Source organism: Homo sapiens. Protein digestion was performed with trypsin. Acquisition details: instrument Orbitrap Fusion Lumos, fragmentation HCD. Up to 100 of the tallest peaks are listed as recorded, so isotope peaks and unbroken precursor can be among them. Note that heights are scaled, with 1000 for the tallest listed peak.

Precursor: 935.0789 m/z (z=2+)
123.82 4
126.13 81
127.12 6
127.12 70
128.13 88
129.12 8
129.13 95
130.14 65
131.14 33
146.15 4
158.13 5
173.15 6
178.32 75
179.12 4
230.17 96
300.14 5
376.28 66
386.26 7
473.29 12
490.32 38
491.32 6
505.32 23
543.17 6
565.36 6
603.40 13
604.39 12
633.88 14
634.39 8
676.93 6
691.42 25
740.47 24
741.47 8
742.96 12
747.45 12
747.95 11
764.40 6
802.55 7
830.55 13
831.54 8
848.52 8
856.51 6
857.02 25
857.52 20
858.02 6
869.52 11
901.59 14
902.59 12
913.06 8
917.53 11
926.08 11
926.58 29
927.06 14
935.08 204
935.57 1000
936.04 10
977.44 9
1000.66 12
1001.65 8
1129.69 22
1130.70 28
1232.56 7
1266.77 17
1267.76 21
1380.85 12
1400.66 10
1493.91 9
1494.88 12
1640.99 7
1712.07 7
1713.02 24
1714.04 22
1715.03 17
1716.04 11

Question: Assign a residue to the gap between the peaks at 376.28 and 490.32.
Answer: A gap of 114.04 fits asparagine (N), residue mass 114.04.

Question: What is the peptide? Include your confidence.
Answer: [+229.1629]-GVSK[+229.1629]AVEHINK[+229.1629] [confident]

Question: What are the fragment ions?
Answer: 376.28 y1 | 490.32 y2 | 603.40 y3 | 740.47 y4 | 869.52 y5 | 386.26 b2 | 473.29 b3 | 830.55 b4 | 901.59 b5 | 1000.66 b6 | 1129.69 b7 | 565.36 b7^2+ | 1266.77 b8 | 633.88 b8^2+ | 1493.91 b10 | 747.45 b10^2+ | 926.08 parent-H2O^2+ | 926.58 parent-NH3^2+ | 935.08 parent^2+ | 230.17 intact tag | 126.13 reporter | 127.12 reporter | 128.13 reporter | 129.13 reporter | 130.14 reporter | 131.14 reporter | 491.32 y2 M+1 | 634.39 b8^2+ M+1 | 741.47 y4 M+1 | 747.95 b10^2+ M+1 | 902.59 b5 M+1 | 1001.65 b6 M+1 | 1130.70 b7 M+1 | 1267.76 b8 M+1

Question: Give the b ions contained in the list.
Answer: b2, b3, b4, b5, b6, b7, b8 and b10.

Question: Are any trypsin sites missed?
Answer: The missed-cleavage count is 1, with no cut after K4.

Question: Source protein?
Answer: Alpha-enolase (ENO1, P06733), residues 61 to 71.